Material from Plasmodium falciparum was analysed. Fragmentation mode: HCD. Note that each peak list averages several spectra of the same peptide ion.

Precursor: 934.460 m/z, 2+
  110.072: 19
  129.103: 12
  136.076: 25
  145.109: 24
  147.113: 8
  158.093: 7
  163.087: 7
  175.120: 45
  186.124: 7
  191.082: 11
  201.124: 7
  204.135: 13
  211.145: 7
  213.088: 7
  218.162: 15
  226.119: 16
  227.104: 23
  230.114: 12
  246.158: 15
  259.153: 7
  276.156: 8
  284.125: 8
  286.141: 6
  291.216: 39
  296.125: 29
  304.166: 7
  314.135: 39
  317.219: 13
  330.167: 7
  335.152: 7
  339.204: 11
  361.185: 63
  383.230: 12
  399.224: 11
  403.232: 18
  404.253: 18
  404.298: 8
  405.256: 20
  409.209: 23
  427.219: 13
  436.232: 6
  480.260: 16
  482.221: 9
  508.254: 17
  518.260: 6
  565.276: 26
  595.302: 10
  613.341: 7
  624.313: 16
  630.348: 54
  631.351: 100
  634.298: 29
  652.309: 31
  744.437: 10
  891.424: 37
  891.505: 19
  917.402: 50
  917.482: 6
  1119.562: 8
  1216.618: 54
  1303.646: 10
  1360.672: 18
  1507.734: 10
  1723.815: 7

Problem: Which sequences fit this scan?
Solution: (+144.10)-TDFGSPGEPQIIFC(+57.02)R
Probability correct: 99%
Lower-ranked matches: none close

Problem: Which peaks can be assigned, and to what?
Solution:
mz,ion
175.120,y1
335.152,y2
482.221,y3
595.302,y4
1119.562,y9
1216.618,y10
1303.646,y11
1360.672,y12
1507.734,y13
246.158,b1
361.185,b2
508.254,b3
565.276,b4
652.309,b5
158.093,y1-NH3
634.298,b5-H2O
218.162,a1
480.260,a3
624.313,a5
284.125,internal-PGE
339.204,internal-PQI
145.109,cleaved tag

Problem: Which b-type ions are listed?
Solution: b1, b2, b3, b4 and b5.

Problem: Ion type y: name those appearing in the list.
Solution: y1, y2, y3, y4, y9, y10, y11, y12 and y13.

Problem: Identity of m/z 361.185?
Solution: The peak at m/z 361.185 is b2: the first 2 residues (TD), charge 1+.